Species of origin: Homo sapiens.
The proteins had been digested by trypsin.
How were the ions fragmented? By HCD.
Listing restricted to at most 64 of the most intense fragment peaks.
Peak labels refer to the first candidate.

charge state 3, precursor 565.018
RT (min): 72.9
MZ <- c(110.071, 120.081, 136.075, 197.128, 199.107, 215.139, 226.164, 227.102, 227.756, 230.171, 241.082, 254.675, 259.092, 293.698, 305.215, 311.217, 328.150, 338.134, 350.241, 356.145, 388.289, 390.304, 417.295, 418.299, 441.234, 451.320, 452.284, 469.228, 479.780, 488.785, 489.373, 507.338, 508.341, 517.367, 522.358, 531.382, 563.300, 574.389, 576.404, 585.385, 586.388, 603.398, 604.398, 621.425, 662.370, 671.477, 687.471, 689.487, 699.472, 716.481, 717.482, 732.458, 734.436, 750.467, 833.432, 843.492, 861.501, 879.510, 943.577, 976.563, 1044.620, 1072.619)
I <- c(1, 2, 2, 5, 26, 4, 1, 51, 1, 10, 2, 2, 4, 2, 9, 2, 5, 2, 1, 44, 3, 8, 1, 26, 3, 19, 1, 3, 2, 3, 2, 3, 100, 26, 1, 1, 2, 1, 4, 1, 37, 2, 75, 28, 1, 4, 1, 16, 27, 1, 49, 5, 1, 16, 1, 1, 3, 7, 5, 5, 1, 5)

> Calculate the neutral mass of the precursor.
Neutral mass = 3 × (m/z − 1.00728) = 1692.032 Da.

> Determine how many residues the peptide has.
10 amino acid residues.

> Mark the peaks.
{"451.320": "y1 +K(tmtpro)", "226.164": "y1²⁺", "508.341": "y2 +G", "254.675": "y2²⁺", "621.425": "y3 +I", "311.217": "y3²⁺", "750.467": "y4 +E", "879.510": "y5 +E", "976.563": "y6 +P", "488.785": "y6²⁺", "418.299": "b1 +(tmtpro)-L", "517.367": "b2 +V", "604.398": "b3 +S", "717.482": "b4 +I", "943.577": "b6 +PE", "1072.619": "b7 +E", "732.458": "y4-H2O", "861.501": "y5-H2O", "479.780": "y6-H2O²⁺", "586.388": "b3-H2O", "699.472": "b4-H2O", "390.304": "a1", "489.373": "a2", "576.404": "a3", "689.487": "a4", "1044.620": "a7", "199.107": "int(PE-CO)", "227.102": "int(PE)", "241.082": "int(EE-H2O)", "259.092": "int(EE)", "338.134": "int(PEE-H2O)", "356.145": "int(PEE)", "469.228": "int(IPEE)", "305.215": "intact tag"}

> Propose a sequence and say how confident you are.
(tmtpro)-LVSIPEEIGK(tmtpro)
Posterior probability: 99%

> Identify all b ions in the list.
b1, b2, b3, b4, b6 and b7.

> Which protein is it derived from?
Leucine-rich repeat and calponin homology domain-containing protein 2 (LRCH2, Q5VUJ6), residues 191 to 200.